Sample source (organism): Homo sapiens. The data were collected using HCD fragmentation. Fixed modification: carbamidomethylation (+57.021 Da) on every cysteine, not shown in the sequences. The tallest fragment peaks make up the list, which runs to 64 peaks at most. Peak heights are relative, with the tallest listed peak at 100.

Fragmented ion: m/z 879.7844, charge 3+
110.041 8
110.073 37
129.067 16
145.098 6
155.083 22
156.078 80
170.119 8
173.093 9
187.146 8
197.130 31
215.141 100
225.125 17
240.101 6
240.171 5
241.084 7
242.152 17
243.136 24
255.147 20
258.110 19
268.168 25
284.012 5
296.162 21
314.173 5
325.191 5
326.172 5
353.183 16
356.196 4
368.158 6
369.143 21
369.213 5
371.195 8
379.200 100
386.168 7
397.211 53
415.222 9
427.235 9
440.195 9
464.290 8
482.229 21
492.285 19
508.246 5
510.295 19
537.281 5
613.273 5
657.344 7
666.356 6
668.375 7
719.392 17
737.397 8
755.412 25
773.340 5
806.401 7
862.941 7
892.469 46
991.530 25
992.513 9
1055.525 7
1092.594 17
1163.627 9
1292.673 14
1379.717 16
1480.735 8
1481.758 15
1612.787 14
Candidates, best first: {"EIATLQEQLMTSEATVHSLQATVH": 0.99}
Formula: C112H185N31O40S
Monoisotopic mass: 2636.3116 Da
Precursor error: +7.5 ppm
Explained intensity: 65%
Protein: Vimentin-type intermediate filament-associated coiled-coil protein (VMAC, Q2NL98)
Organism: Homo sapiens
Measured neutral mass: 2636.331 Da
Peak annotations: 110.073 -> Imm-H; 145.098 -> int(AT-CO); 155.083 -> int(AT-H2O); 156.078 -> y1; 173.093 -> int(AT); 215.141 -> a2; 225.125 -> b2-H2O; 240.101 -> int(QE-H2O); 242.152 -> int(LQ); 243.136 -> b2; 255.147 -> y2; 258.110 -> int(QE); 296.162 -> b3-H2O; 314.173 -> b3; 353.183 -> int(LQE-H2O); 356.196 -> y3; 368.158 -> int(QEQ-H2O); 371.195 -> int(LQE); 386.168 -> int(QEQ); 397.211 -> b4-H2O; 415.222 -> b4; 427.235 -> y4; 510.295 -> b5-H2O; 537.281 -> y5-H2O; 668.375 -> y6; 737.397 -> y7-H2O; 755.412 -> y7; 806.401 -> y15²⁺; 862.941 -> y16²⁺; 892.469 -> y8; 991.530 -> y9; 1055.525 -> y19²⁺; 1092.594 -> y10; 1163.627 -> y11; 1292.673 -> y12; 1379.717 -> y13; 1480.735 -> y14